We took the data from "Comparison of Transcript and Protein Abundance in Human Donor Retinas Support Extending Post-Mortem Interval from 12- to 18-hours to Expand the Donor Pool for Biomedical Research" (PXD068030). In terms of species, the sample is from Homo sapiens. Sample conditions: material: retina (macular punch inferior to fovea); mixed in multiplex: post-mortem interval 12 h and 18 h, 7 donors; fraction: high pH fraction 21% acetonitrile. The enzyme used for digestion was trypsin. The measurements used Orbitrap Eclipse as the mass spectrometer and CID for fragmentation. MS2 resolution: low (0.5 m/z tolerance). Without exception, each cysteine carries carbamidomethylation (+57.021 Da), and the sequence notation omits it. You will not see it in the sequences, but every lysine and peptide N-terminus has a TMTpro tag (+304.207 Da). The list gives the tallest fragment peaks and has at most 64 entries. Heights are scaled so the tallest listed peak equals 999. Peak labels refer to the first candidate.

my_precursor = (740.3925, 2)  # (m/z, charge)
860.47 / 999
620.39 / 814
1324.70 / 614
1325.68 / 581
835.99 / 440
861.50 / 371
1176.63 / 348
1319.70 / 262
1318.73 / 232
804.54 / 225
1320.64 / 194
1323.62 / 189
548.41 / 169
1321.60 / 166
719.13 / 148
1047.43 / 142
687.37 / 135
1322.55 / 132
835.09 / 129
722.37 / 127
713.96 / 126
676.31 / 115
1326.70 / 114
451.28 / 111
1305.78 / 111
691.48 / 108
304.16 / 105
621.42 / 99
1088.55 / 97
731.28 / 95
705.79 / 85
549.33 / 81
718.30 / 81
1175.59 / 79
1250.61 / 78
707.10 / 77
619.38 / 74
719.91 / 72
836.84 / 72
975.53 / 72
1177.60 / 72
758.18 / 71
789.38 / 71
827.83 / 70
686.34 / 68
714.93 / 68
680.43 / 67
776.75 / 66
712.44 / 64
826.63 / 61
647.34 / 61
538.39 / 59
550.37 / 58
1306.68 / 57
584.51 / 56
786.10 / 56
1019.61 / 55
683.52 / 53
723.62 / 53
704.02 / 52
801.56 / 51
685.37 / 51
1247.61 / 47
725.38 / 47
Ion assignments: 304.16 (y2), 619.38 (y4), 676.31 (y5), 789.38 (y6), 860.47 (y7), 975.53 (y8), 1088.55 (y9), 620.39 (b3), 691.48 (b4), 804.54 (b5), 1176.63 (b8), 1305.78 (b9), 1019.61 (a7), 731.28 (prec-H2O++), 621.42 (b3 isotope), 1177.60 (b8 isotope), 1306.68 (b9 isotope)
Sequence: SLDALGWEER 0.99
Formula: C59[13C]7H103N15[15N]2O21; Error: +1.0 ppm; Explained intensity: 36%; Bonds covered: 8 of 9; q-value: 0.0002; Source protein: 4'-phosphopantetheine phosphatase (PANK4, Q9NVE7); Species: Homo sapiens; Order taken from the database: W7-E8